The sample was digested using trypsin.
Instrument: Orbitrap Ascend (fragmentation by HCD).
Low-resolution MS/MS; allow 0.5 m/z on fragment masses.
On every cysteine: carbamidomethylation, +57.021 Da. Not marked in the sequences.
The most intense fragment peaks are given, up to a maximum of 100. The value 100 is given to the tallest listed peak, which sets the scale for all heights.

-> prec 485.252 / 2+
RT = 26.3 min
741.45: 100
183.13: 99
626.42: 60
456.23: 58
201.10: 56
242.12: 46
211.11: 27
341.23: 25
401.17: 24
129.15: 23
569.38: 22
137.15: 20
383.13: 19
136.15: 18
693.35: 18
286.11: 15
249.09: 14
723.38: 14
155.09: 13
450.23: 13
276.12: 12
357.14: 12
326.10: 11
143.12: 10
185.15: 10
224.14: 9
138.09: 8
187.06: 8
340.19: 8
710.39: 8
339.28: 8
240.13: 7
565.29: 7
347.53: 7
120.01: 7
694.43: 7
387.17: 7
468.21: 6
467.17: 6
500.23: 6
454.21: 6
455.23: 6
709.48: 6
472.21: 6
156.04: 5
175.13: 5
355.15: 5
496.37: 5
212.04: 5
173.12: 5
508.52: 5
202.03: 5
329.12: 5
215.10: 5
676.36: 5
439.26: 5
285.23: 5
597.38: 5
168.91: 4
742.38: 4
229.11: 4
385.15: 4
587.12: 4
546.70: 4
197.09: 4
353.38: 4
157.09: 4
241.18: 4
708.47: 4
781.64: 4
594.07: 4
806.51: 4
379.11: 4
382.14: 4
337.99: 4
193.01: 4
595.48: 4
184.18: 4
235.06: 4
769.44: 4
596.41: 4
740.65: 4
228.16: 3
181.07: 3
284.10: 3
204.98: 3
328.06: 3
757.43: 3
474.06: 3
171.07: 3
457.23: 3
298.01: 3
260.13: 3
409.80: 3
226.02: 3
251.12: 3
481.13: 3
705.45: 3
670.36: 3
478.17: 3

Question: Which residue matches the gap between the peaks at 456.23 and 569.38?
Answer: gap=113.15; residue=leucine or isoleucine (L/I); residue mass=113.08

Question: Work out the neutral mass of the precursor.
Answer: 968.489 Da = 2 × (m/z − 1.00728).

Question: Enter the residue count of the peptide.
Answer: 9 residues in total.

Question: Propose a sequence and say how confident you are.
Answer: EVDGLDVSK[Label:13C(6)15N(2)] (confident, 99%)

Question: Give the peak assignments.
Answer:
| m/z | ion |
|---|---|
| 137.15 | y1-H2O |
| 155.09 | y1 |
| 201.10 | a2 |
| 211.11 | b2-H2O |
| 224.14 | y2-H2O |
| 229.11 | b2 |
| 242.12 | y2 |
| 326.10 | b3-H2O |
| 341.23 | y3 |
| 383.13 | b4-H2O |
| 401.17 | b4 |
| 439.26 | y4-NH3 |
| 456.23 | y4 |
| 457.23 | y4 isotope |
| 569.38 | y5 |
| 626.42 | y6 |
| 710.39 | b7-H2O |
| 723.38 | y7-H2O |
| 741.45 | y7 |
| 742.38 | y7 isotope |